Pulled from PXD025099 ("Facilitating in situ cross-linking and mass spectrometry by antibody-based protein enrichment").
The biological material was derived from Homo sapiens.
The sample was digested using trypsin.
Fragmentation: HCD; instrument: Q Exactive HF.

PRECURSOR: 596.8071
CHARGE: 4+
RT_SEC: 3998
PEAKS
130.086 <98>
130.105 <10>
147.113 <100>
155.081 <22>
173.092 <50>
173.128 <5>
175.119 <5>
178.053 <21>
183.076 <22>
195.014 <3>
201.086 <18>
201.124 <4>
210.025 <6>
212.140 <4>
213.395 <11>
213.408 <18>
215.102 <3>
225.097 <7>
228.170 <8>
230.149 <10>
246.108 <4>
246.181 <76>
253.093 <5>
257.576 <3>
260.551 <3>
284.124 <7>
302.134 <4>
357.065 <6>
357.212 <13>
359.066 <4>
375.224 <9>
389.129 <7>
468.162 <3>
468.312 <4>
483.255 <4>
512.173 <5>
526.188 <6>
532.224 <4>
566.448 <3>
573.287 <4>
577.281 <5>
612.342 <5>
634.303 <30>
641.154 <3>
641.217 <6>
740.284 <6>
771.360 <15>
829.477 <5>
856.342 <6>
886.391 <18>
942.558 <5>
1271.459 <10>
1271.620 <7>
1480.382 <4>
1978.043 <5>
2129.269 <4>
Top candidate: EATKAAREALLSSAVDHGSDEVK (90%)
PTMs: none
Elemental formula: C99H166N30O38
Monoisotopic mass: 2383.1979 Da
Error: +0.6 ppm
Bond coverage: 9 of 22
Taxon: Homo sapiens
Ions assigned: y1-NH3 (130.09), y1 (147.11), a2 (173.09), LS-CO internal (173.13), b2-H2O (183.08), b2 (201.09), LS internal (201.12), TK-H2O internal (212.14), VD internal (215.10), DH-CO internal (225.10), y2-H2O (228.17), TK internal (230.15), SSA internal (246.11), y2 (246.18), DH internal (253.09), b3-H2O (284.12), b3 (302.13), y3-H2O (357.21), y3 (375.22), GSDE internal (389.13), b5-H2O (483.26), y5 (577.28), b12-H2O++ (612.34), y6 (634.30), y7 (771.36), y8 (886.39)